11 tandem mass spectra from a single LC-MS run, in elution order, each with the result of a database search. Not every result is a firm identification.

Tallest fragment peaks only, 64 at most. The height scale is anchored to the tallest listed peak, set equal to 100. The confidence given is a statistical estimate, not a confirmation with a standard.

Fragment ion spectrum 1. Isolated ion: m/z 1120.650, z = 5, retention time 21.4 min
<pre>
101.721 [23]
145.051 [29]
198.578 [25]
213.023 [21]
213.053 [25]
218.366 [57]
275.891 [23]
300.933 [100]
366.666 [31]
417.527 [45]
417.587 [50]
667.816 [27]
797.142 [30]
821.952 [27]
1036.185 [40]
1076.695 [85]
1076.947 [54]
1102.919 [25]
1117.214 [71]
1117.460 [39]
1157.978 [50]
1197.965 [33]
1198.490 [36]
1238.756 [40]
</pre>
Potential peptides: no reliable match

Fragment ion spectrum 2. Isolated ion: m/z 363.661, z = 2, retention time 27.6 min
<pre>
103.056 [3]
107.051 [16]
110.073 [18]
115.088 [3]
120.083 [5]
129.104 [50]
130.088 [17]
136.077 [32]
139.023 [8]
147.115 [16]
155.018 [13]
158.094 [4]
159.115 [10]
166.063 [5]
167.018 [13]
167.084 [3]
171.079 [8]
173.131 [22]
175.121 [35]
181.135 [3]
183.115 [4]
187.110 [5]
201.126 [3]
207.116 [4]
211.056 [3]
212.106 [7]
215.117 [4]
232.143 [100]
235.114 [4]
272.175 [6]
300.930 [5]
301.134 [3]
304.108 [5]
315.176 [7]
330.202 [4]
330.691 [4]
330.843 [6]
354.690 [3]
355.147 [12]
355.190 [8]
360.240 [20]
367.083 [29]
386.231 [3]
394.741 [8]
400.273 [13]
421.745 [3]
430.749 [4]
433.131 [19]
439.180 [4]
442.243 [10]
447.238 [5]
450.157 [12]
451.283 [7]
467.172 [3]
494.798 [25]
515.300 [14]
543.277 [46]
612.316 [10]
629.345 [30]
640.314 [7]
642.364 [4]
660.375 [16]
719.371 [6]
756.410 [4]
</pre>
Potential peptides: no confident match

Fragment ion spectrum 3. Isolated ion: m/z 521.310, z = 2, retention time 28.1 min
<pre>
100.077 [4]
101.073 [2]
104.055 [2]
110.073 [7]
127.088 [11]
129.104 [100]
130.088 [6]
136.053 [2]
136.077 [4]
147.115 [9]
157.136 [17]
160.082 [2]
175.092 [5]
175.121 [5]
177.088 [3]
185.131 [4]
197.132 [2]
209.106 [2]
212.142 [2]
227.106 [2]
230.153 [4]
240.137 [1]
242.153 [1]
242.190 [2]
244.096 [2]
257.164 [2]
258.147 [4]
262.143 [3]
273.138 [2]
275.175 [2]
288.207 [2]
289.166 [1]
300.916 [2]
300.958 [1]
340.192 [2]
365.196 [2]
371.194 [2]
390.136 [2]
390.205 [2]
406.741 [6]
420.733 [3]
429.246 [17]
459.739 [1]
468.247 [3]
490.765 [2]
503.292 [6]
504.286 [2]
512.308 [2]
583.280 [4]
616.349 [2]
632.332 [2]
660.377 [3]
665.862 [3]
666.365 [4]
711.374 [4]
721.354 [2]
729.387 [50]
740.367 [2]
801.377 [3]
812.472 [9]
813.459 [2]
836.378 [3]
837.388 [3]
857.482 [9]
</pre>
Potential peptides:
- AIKPELQDK, high, 98%
Modified residues: none | Monoisotopic mass: 1040.5866 Da | Intensity explained: 66%
Fragment ions:
<pre>
100.077 [4] <unknown>
101.073 [2] <immonium Q>
104.055 [2] <unknown>
110.073 [7] <unknown>
127.088 [11] <unknown>
129.104 [100] <y(1)-H2O>
130.088 [6] <y(1)-NH3>
136.053 [2] <unknown>
136.077 [4] <unknown>
147.115 [9] <y(1)>
157.136 [17] <a(2)>
160.082 [2] <unknown>
175.092 [5] <unknown>
175.121 [5] <unknown>
177.088 [3] <unknown>
185.131 [4] <b(2)>
197.132 [2] <b(4)-NH3++>
209.106 [2] <unknown>
212.142 [2] <unknown>
227.106 [2] <unknown>
230.153 [4] <unknown>
240.137 [1] <unknown>
242.153 [1] <unknown>
242.190 [2] <unknown>
244.096 [2] <unknown>
257.164 [2] <unknown>
258.147 [4] <unknown>
262.143 [3] <y(2)>
273.138 [2] <unknown>
275.175 [2] <unknown>
288.207 [2] <unknown>
289.166 [1] <unknown>
300.916 [2] <unknown>
300.958 [1] <unknown>
340.192 [2] <internal PEL>
365.196 [2] <y(6)++>
371.194 [2] <internal ELQ>
390.136 [2] <unknown>
390.205 [2] <y(3)>
406.741 [6] <unknown>
420.733 [3] <y(7)-NH3++>
429.246 [17] <y(7)++>
459.739 [1] <unknown>
468.247 [3] <unknown>
490.765 [2] <unknown>
503.292 [6] <y(4)>
504.286 [2] <unknown>
512.308 [2] <unknown>
583.280 [4] <internal PELQD>
616.349 [2] <unknown>
632.332 [2] <y(5)>
660.377 [3] <unknown>
665.862 [3] <unknown>
666.365 [4] <unknown>
711.374 [4] <y(6)-H2O>
721.354 [2] <unknown>
729.387 [50] <y(6)>
740.367 [2] <unknown>
801.377 [3] <unknown>
812.472 [9] <unknown>
813.459 [2] <unknown>
836.378 [3] <unknown>
837.388 [3] <unknown>
857.482 [9] <y(7)>
</pre>

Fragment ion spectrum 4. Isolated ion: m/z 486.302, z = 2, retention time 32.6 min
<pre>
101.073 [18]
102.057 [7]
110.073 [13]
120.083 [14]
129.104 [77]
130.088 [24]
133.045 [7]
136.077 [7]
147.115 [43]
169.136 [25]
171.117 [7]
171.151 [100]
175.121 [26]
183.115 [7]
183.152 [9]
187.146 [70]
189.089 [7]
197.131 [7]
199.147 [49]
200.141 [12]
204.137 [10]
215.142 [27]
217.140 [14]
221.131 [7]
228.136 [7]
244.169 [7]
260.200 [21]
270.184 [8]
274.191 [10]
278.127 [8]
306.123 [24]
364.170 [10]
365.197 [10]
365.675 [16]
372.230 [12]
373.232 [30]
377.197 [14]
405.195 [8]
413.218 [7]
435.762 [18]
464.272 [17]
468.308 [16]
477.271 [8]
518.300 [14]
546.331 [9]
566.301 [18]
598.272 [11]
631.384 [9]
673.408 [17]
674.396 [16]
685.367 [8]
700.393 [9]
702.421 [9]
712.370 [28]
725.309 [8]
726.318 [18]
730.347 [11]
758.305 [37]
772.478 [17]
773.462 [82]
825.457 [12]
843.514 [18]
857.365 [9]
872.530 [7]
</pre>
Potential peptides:
- VVAAITAQAK, fairly high, 85%
- something unlisted, very low, 15%
Modified residues: none | Monoisotopic mass: 970.5811 Da | Intensity explained: 38% | Organism: Leuconostoc gelidum
Fragment ions:
<pre>
101.073 [18] <immonium Q>
102.057 [7] <unknown>
110.073 [13] <unknown>
120.083 [14] <unknown>
129.104 [77] <y(1)-H2O>
130.088 [24] <y(1)-NH3>
133.045 [7] <unknown>
136.077 [7] <unknown>
147.115 [43] <y(1)>
169.136 [25] <unknown>
171.117 [7] <unknown>
171.151 [100] <a(2)>
175.121 [26] <unknown>
183.115 [7] <unknown>
183.152 [9] <unknown>
187.146 [70] <unknown>
189.089 [7] <unknown>
197.131 [7] <unknown>
199.147 [49] <b(2)>
200.141 [12] <y(2)-H2O>
204.137 [10] <unknown>
215.142 [27] <unknown>
217.140 [14] <unknown>
221.131 [7] <unknown>
228.136 [7] <unknown>
244.169 [7] <unknown>
260.200 [21] <unknown>
270.184 [8] <b(3)>
274.191 [10] <unknown>
278.127 [8] <unknown>
306.123 [24] <unknown>
364.170 [10] <unknown>
365.197 [10] <unknown>
365.675 [16] <unknown>
372.230 [12] <unknown>
373.232 [30] <unknown>
377.197 [14] <unknown>
405.195 [8] <unknown>
413.218 [7] <unknown>
435.762 [18] <unknown>
464.272 [17] <unknown>
468.308 [16] <unknown>
477.271 [8] <unknown>
518.300 [14] <y(5)>
546.331 [9] <unknown>
566.301 [18] <unknown>
598.272 [11] <unknown>
631.384 [9] <y(6)>
673.408 [17] <unknown>
674.396 [16] <unknown>
685.367 [8] <unknown>
700.393 [9] <unknown>
702.421 [9] <y(7)>
712.370 [28] <unknown>
725.309 [8] <unknown>
726.318 [18] <unknown>
730.347 [11] <unknown>
758.305 [37] <unknown>
772.478 [17] <unknown>
773.462 [82] <y(8)>
825.457 [12] <unknown>
843.514 [18] <unknown>
857.365 [9] <unknown>
872.530 [7] <y(9)>
</pre>

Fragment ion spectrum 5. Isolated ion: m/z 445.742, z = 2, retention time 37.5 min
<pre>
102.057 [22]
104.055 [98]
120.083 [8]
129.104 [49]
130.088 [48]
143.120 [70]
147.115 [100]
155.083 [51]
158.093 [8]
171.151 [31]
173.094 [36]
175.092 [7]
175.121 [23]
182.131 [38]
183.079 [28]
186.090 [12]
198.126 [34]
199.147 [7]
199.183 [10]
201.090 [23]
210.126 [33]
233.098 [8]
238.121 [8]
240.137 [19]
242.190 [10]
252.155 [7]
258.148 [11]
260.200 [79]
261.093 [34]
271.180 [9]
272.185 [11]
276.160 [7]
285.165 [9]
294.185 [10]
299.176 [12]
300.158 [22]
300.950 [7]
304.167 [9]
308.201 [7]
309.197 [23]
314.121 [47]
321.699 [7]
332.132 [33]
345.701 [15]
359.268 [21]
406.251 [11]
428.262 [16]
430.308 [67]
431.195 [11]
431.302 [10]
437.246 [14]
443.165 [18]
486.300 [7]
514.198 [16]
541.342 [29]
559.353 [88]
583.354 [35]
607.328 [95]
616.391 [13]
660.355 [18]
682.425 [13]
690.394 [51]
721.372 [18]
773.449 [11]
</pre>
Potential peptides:
- EAMEAVIK, fairly high, 95%
Modified residues: none | Monoisotopic mass: 889.4579 Da | Intensity explained: 55%
Fragment ions:
<pre>
102.057 [22] <a(1)>
104.055 [98] <immonium M>
120.083 [8] <unknown>
129.104 [49] <y(1)-H2O>
130.088 [48] <y(1)-NH3>
143.120 [70] <unknown>
147.115 [100] <y(1)>
155.083 [51] <unknown>
158.093 [8] <unknown>
171.151 [31] <unknown>
173.094 [36] <a(2)>
175.092 [7] <unknown>
175.121 [23] <unknown>
182.131 [38] <unknown>
183.079 [28] <b(2)-H2O>
186.090 [12] <unknown>
198.126 [34] <unknown>
199.147 [7] <unknown>
199.183 [10] <unknown>
201.090 [23] <b(2)>
210.126 [33] <unknown>
233.098 [8] <internal ME-CO>
238.121 [8] <unknown>
240.137 [19] <unknown>
242.190 [10] <y(2)-H2O>
252.155 [7] <unknown>
258.148 [11] <unknown>
260.200 [79] <y(2)>
261.093 [34] <internal ME>
271.180 [9] <unknown>
272.185 [11] <unknown>
276.160 [7] <unknown>
285.165 [9] <unknown>
294.185 [10] <unknown>
299.176 [12] <unknown>
300.158 [22] <internal EAV>
300.950 [7] <unknown>
304.167 [9] <unknown>
308.201 [7] <unknown>
309.197 [23] <unknown>
314.121 [47] <b(3)-H2O>
321.699 [7] <unknown>
332.132 [33] <b(3)>
345.701 [15] <y(6)++>
359.268 [21] <y(3)>
406.251 [11] <unknown>
428.262 [16] <unknown>
430.308 [67] <y(4)>
431.195 [11] <unknown>
431.302 [10] <unknown>
437.246 [14] <unknown>
443.165 [18] <b(4)-H2O>
486.300 [7] <unknown>
514.198 [16] <b(5)-H2O>
541.342 [29] <y(5)-H2O>
559.353 [88] <y(5)>
583.354 [35] <unknown>
607.328 [95] <unknown>
616.391 [13] <unknown>
660.355 [18] <unknown>
682.425 [13] <unknown>
690.394 [51] <y(6)>
721.372 [18] <unknown>
773.449 [11] <unknown>
</pre>

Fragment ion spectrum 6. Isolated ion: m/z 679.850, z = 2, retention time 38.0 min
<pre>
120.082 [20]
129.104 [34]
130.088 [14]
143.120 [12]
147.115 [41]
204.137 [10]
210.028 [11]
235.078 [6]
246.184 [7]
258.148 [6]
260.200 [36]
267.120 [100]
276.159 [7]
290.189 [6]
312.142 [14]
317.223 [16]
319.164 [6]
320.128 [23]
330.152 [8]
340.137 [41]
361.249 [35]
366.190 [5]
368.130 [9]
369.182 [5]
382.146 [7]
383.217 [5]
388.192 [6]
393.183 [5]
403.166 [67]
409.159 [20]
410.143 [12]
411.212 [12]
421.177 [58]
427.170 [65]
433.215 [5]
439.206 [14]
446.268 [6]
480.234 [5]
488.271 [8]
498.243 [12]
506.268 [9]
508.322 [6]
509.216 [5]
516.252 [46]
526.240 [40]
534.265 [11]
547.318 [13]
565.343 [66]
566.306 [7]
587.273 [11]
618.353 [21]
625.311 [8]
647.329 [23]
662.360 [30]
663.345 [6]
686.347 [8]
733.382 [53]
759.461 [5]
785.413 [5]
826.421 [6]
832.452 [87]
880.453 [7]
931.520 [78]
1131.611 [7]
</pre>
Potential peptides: unidentified

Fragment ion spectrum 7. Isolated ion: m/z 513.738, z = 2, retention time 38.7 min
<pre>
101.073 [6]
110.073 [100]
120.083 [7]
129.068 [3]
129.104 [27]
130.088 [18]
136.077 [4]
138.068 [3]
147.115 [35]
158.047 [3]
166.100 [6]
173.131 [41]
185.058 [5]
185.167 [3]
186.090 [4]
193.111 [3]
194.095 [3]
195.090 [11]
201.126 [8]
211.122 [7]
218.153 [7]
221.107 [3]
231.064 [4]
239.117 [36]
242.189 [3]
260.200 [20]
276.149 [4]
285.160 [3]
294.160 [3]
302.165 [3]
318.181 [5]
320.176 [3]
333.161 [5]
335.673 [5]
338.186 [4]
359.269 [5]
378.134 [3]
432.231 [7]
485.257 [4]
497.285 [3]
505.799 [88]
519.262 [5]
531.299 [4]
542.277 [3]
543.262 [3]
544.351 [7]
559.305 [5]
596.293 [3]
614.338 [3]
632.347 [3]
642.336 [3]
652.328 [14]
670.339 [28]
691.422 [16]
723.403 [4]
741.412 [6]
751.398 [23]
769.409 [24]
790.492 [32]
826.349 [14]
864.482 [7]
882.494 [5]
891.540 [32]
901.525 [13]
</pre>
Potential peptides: no reliable match

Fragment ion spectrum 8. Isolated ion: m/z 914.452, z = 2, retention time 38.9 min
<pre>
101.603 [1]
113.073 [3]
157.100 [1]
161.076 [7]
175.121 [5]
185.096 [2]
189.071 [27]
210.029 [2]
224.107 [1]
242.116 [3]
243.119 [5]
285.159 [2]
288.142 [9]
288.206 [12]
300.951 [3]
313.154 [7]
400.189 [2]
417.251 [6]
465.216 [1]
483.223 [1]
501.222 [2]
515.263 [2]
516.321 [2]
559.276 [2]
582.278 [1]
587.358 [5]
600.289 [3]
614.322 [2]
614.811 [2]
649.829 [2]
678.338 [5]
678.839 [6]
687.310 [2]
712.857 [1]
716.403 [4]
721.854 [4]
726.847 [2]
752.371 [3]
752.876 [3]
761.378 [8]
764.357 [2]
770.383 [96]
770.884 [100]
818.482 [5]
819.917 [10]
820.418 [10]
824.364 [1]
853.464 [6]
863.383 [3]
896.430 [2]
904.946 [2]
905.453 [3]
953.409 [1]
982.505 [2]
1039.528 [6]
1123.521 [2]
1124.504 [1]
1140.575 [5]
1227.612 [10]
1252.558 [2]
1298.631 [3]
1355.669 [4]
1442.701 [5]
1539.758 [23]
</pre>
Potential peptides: unassigned

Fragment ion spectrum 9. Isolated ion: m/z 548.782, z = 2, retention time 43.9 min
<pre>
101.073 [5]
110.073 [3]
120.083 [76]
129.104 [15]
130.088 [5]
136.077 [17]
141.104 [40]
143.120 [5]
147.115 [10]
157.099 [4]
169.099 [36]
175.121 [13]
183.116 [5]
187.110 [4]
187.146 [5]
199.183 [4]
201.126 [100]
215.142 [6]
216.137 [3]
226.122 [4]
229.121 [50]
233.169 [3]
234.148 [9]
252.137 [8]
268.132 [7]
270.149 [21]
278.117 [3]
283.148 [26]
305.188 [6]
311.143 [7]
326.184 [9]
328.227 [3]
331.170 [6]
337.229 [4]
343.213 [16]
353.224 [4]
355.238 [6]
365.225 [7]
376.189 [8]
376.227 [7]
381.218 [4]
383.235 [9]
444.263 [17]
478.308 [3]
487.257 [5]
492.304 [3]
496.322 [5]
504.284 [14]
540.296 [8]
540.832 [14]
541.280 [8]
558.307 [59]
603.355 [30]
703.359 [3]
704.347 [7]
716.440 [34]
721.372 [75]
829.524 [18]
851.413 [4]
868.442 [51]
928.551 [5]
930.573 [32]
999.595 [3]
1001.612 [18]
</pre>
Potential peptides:
- DLFYNTPAR, high, 98%
Modified residues: none | Monoisotopic mass: 1095.5349 Da | Intensity explained: 66%
Fragment ions:
<pre>
101.073 [5] <unknown>
110.073 [3] <unknown>
120.083 [76] <immonium F>
129.104 [15] <unknown>
130.088 [5] <unknown>
136.077 [17] <immonium Y>
141.104 [40] <internal PA-CO>
143.120 [5] <unknown>
147.115 [10] <unknown>
157.099 [4] <unknown>
169.099 [36] <internal PA>
175.121 [13] <y(1)>
183.116 [5] <unknown>
187.110 [4] <unknown>
187.146 [5] <unknown>
199.183 [4] <unknown>
201.126 [100] <a(2)>
215.142 [6] <unknown>
216.137 [3] <unknown>
226.122 [4] <unknown>
229.121 [50] <b(2)>
233.169 [3] <unknown>
234.148 [9] <unknown>
252.137 [8] <internal TPA-H2O>
268.132 [7] <unknown>
270.149 [21] <internal TPA>
278.117 [3] <internal YN>
283.148 [26] <internal FY-CO>
305.188 [6] <unknown>
311.143 [7] <internal FY>
326.184 [9] <y(3)-NH3>
328.227 [3] <unknown>
331.170 [6] <unknown>
337.229 [4] <unknown>
343.213 [16] <y(3)>
353.224 [4] <unknown>
355.238 [6] <unknown>
365.225 [7] <unknown>
376.189 [8] <b(3)>
376.227 [7] <unknown>
381.218 [4] <unknown>
383.235 [9] <unknown>
444.263 [17] <y(4)>
478.308 [3] <unknown>
487.257 [5] <unknown>
492.304 [3] <unknown>
496.322 [5] <unknown>
504.284 [14] <unknown>
540.296 [8] <y(5)-H2O>
540.832 [14] <unknown>
541.280 [8] <y(5)-NH3>
558.307 [59] <y(5)>
603.355 [30] <unknown>
703.359 [3] <y(6)-H2O>
704.347 [7] <y(6)-NH3>
716.440 [34] <unknown>
721.372 [75] <y(6)>
829.524 [18] <unknown>
851.413 [4] <y(7)-NH3>
868.442 [51] <y(7)>
928.551 [5] <unknown>
930.573 [32] <unknown>
999.595 [3] <unknown>
1001.612 [18] <unknown>
</pre>

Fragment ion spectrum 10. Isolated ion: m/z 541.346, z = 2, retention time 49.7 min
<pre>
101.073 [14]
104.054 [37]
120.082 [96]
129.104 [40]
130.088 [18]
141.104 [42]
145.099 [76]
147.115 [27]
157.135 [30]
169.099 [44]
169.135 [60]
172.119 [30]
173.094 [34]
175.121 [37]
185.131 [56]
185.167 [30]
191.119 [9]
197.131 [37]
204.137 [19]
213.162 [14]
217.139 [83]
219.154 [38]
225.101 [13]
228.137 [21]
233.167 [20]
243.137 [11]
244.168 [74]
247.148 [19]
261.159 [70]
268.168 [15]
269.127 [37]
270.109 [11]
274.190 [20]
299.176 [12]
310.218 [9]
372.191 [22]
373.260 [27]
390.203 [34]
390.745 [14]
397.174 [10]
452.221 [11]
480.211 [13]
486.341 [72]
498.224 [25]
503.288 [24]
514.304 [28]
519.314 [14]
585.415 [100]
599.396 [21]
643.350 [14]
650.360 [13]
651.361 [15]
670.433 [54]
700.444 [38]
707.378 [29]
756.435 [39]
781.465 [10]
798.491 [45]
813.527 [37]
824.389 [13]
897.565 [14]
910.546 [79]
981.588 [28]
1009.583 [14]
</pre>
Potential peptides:
- ALVQALPLTR, fairly high, 90%
Modified residues: none | Monoisotopic mass: 1080.6655 Da | Intensity explained: 14%
Fragment ions:
<pre>
101.073 [14] <immonium Q>
104.054 [37] <unknown>
120.082 [96] <unknown>
129.104 [40] <unknown>
130.088 [18] <unknown>
141.104 [42] <unknown>
145.099 [76] <unknown>
147.115 [27] <unknown>
157.135 [30] <a(2)>
169.099 [44] <unknown>
169.135 [60] <unknown>
172.119 [30] <unknown>
173.094 [34] <unknown>
175.121 [37] <y(1)>
185.131 [56] <b(2)>
185.167 [30] <unknown>
191.119 [9] <unknown>
197.131 [37] <unknown>
204.137 [19] <unknown>
213.162 [14] <unknown>
217.139 [83] <unknown>
219.154 [38] <unknown>
225.101 [13] <unknown>
228.137 [21] <unknown>
233.167 [20] <unknown>
243.137 [11] <unknown>
244.168 [74] <unknown>
247.148 [19] <unknown>
261.159 [70] <unknown>
268.168 [15] <unknown>
269.127 [37] <unknown>
270.109 [11] <unknown>
274.190 [20] <unknown>
299.176 [12] <unknown>
310.218 [9] <unknown>
372.191 [22] <unknown>
373.260 [27] <unknown>
390.203 [34] <unknown>
390.745 [14] <y(7)-H2O++>
397.174 [10] <unknown>
452.221 [11] <unknown>
480.211 [13] <unknown>
486.341 [72] <unknown>
498.224 [25] <unknown>
503.288 [24] <unknown>
514.304 [28] <unknown>
519.314 [14] <unknown>
585.415 [100] <unknown>
599.396 [21] <y(5)>
643.350 [14] <unknown>
650.360 [13] <unknown>
651.361 [15] <unknown>
670.433 [54] <y(6)>
700.444 [38] <unknown>
707.378 [29] <unknown>
756.435 [39] <unknown>
781.465 [10] <y(7)-NH3>
798.491 [45] <y(7)>
813.527 [37] <unknown>
824.389 [13] <unknown>
897.565 [14] <y(8)>
910.546 [79] <unknown>
981.588 [28] <unknown>
1009.583 [14] <unknown>
</pre>

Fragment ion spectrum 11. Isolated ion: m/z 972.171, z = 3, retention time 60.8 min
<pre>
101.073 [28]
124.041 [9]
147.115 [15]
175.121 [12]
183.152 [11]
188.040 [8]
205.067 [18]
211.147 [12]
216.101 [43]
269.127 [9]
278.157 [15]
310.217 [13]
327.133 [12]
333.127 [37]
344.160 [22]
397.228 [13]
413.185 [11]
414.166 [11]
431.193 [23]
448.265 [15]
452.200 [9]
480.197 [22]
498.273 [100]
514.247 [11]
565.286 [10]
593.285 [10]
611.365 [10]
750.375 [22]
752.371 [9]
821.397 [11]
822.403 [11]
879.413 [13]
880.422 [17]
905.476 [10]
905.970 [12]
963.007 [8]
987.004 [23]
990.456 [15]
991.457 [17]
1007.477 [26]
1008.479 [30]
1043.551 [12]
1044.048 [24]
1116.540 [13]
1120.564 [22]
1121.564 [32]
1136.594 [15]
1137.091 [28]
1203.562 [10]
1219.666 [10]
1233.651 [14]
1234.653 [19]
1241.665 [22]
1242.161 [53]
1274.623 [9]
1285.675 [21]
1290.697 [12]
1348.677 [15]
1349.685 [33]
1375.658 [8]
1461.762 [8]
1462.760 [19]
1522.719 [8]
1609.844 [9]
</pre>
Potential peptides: no confident match

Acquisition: Recorded for this sample: material: bacterial cells; medium: meat simulation medium; time: exponential growth phase. Digestion was done with trypsin. How were the spectra acquired? On Q Exactive HF-X, using HCD.